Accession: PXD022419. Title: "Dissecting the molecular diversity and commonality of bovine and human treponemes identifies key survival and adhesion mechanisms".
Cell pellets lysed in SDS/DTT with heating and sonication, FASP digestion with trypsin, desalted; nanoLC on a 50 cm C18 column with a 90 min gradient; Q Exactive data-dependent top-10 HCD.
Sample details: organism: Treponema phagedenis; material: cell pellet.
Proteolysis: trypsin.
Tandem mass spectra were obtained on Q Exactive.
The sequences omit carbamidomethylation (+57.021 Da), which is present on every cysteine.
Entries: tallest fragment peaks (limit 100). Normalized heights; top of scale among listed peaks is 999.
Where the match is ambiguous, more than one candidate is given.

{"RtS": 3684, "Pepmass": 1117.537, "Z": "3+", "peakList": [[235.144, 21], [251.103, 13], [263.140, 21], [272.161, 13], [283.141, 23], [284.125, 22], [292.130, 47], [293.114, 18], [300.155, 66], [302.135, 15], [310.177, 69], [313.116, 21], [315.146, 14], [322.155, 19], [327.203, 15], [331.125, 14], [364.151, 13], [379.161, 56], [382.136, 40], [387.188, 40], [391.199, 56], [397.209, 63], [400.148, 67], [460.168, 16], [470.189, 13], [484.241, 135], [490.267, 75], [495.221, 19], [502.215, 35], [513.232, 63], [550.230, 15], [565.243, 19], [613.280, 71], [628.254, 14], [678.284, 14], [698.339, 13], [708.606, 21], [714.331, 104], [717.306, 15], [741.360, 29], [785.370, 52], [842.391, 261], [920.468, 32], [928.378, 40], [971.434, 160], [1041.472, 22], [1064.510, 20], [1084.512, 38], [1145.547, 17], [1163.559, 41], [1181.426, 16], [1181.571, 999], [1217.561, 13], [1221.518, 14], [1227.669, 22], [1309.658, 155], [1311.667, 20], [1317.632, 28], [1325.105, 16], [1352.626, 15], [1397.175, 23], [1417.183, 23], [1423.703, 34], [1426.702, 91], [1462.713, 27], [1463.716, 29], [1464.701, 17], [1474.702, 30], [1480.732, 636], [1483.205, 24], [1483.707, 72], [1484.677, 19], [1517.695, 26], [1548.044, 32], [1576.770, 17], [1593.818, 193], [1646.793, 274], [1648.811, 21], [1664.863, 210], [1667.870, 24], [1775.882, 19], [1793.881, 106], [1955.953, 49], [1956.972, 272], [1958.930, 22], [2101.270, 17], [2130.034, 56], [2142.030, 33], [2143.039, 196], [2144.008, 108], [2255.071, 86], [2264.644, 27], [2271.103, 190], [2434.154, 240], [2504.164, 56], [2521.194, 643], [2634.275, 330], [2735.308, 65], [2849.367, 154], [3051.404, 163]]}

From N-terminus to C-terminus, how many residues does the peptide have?
Number of residues: 31.

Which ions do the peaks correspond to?
y2 +YK 310.18; y3 +S 397.21; y4 +S 484.24; y5 +E 613.28; y6 +T 714.33; y7 +A 785.37; y8 +G 842.39; y9 +E 971.43; y10 +I 1084.51; y11 +P 1181.57; y12 +K 1309.66; y13 +N 1423.70; y14 +G 1480.73; y15 +I 1593.82; y16 +A 1664.86; y17 +E 1793.88; y18 +Y 1956.97; y19 +W 2143.04; y20 +Q 2271.10; y21 +Y 2434.15; y22 +S 2521.19; y23 +L 2634.28; y23^2 1317.63; y24 +T 2735.31; y26 +GG 2849.37; y28 +SD 3051.40; b3 +AEV 300.16; b4 +S 387.19; b5 +D 502.22; b8 +GGT 717.31; y11-H2O 1163.56; y14-H2O 1462.71; y14-NH3 1463.72; y17-H2O 1775.88; y22-NH3 2504.16; y28-NH3^2 1517.70; a3 272.16; SY internal 251.10; VSD-H2O internal 284.13; YQ internal 292.13; YE internal 293.11; VSD internal 302.14; QW internal 315.15; DGGT internal 331.13; YEA internal 364.15; SYQ internal 379.16; WYEA internal 550.23; SYQW internal 565.24

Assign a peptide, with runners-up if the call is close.
AEVSDGGTLSYQWYEAIGNKPIEGATESSYK
Chance of being right: 0.90

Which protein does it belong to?
Bacterial repeat domain-containing protein (FUT82_15420, A0AAE6IWE7, Treponema phagedenis), residues 578 to 608; the same sequence is also encoded elsewhere (other genes: 1).

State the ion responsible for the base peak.
The m/z 1181.571 peak is y11, meaning the last 11 residues (PIEGATESSYK), charge 1+.